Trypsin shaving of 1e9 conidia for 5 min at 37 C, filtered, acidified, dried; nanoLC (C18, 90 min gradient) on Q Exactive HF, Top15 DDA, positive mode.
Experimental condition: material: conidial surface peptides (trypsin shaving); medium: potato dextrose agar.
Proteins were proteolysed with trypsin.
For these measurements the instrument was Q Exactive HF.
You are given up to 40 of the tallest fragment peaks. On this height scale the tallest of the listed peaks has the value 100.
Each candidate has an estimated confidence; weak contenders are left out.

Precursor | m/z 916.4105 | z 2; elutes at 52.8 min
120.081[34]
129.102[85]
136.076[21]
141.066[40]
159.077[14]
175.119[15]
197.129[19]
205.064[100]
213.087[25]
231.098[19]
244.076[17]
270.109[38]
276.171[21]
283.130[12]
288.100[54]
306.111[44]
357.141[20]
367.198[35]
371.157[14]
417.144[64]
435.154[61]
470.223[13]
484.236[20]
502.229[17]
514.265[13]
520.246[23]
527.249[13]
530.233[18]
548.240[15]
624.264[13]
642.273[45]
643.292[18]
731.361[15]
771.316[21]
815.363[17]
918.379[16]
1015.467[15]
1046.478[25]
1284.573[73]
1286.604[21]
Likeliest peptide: M(ox)GTEIPGDSLGDEFKGY
Conf.: confident, 99%
Chemical formula: C79H118N18O30S
Share of listed intensity explained: 69%
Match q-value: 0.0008
Neutral mass: 1830.806 Da
Peptide ends: one end was not made by the enzyme
Order not shown by the fragments: M1-G2, P6-D8, S9-L10, G11-E13, K15-Y17
Ion assignments:
120.081  F immonium
136.076  Y immonium
141.066  b2-CH4SO
159.077  int. GT
205.064  b2
213.087  int. TE-H2O
231.098  int. TE
270.109  int. PGD
276.171  int. FK
288.100  b3-H2O
306.111  b3
357.141  int. PGDS
367.198  y3
371.157  b4-CH4SO
417.144  b4-H2O
435.154  b4
470.223  int. PGDSL
514.265  y4
520.246  a5
527.249  int. PGDSLG
530.233  b5-H2O
548.240  b5
815.363  y7
1015.467  y9
1284.573  y12